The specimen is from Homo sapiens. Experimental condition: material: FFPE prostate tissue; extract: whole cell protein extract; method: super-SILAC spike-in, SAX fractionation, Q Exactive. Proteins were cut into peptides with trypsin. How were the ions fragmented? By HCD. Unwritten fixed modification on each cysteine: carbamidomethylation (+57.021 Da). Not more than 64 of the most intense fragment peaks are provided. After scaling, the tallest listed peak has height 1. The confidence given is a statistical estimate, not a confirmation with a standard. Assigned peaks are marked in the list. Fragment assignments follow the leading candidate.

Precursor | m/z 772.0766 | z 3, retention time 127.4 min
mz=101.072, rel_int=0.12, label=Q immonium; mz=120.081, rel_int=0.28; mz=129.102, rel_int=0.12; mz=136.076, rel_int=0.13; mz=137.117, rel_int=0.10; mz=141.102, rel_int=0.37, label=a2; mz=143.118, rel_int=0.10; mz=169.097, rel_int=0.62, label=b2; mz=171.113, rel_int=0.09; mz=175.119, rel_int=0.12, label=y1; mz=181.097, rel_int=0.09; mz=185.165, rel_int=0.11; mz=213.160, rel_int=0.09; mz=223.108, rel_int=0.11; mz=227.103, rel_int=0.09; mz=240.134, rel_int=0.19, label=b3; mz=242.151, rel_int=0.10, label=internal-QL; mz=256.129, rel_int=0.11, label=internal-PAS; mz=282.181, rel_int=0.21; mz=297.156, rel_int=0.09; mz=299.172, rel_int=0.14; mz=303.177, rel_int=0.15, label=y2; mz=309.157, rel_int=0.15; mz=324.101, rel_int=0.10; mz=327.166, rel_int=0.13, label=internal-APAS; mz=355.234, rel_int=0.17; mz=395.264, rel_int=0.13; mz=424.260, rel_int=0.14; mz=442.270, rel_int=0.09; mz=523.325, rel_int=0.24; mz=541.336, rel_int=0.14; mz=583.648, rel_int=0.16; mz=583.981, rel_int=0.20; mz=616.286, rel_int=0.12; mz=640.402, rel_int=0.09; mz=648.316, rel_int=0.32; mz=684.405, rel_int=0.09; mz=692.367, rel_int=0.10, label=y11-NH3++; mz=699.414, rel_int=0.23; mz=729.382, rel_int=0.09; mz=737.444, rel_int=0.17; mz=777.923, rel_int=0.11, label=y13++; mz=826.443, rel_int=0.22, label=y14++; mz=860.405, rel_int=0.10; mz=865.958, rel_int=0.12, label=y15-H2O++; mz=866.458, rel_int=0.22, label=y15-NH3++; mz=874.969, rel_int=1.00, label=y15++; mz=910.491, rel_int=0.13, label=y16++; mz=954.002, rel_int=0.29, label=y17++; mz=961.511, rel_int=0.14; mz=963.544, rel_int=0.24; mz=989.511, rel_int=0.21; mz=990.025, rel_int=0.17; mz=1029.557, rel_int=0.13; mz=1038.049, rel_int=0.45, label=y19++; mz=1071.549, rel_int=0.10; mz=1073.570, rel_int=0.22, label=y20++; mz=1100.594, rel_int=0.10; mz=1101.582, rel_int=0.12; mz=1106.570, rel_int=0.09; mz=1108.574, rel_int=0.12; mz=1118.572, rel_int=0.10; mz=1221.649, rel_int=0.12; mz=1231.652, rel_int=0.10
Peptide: APAPASAPPGPSEELLRQLEQR (good)
PTMs: none
Calculated mass: 2313.2077 Da
Protein match: EMILIN-1 (EMILIN1, Q9Y6C2)
Residues: 276-297